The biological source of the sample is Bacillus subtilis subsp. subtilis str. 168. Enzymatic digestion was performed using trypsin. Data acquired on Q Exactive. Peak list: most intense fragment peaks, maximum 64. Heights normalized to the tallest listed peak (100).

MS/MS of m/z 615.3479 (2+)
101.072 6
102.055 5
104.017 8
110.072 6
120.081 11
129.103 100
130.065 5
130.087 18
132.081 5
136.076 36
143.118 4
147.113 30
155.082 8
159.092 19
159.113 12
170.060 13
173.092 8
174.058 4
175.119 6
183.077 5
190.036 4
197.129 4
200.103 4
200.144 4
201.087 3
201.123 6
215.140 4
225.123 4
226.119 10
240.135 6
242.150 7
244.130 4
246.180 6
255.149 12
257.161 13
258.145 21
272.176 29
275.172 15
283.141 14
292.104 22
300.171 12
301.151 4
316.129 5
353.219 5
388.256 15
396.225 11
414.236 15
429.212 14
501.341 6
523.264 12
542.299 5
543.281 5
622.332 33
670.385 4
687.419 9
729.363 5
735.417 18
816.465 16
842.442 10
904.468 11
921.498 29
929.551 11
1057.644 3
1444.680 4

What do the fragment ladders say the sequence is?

The 2+ precursor ion, m/z 615.3479, has neutral mass 1228.681 Da.

The y series goes from the C-terminus, and its starting value is water plus a proton (19.018):
y1 147.113: +128.095 = K
y2 275.172: +128.059 = Q
y3 388.256: +113.084 = L/I
y4 501.341: +113.085 = L/I
y5 687.419: +186.078 = W
y6 816.465: +129.046 = E
y7 929.551: +113.086 = L/I
y8 1057.644: +128.093 = K
Remainder from the last y ion to MH+: 172.04 = a mass that would fit D + G

b series read N-terminus first; origin at a proton (1.007):
b 301.151: +300.144 = residues not identified by this step
b 414.236: +113.085 = L/I
b 543.281: +129.045 = E
b 729.363: +186.082 = W
b 842.442: +113.079 = L/I
The whole peptide (MH+ - H2O) lies 369.24 above the last b ion, matching residues not identified by this step

Result: [gap 172.04]KLEWLLQK, incomplete where a mass is shown. Each L may be isoleucine.

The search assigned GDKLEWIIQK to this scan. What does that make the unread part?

The gap of 172.04 is GD, calculated 172.048.
Peptide mass: 1228.682 Da (calculated).

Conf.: confident, 99%
Peak annotations: 147.113 y1 +K | 275.172 y2 +Q | 388.256 y3 +I | 501.341 y4 +I | 687.419 y5 +W | 816.465 y6 +E | 929.551 y7 +L | 1057.644 y8 +K | 301.151 b3 +GDK | 414.236 b4 +L | 543.281 b5 +E | 729.363 b6 +W | 842.442 b7 +I | 542.299 b9++ +IQ | 129.103 y1-H2O | 130.087 y1-NH3 | 257.161 y2-H2O | 258.145 y2-NH3 | 283.141 b3-H2O | 396.225 b4-H2O | 429.212 int LEW | 101.072 imm Q | 102.055 imm E | 159.092 imm W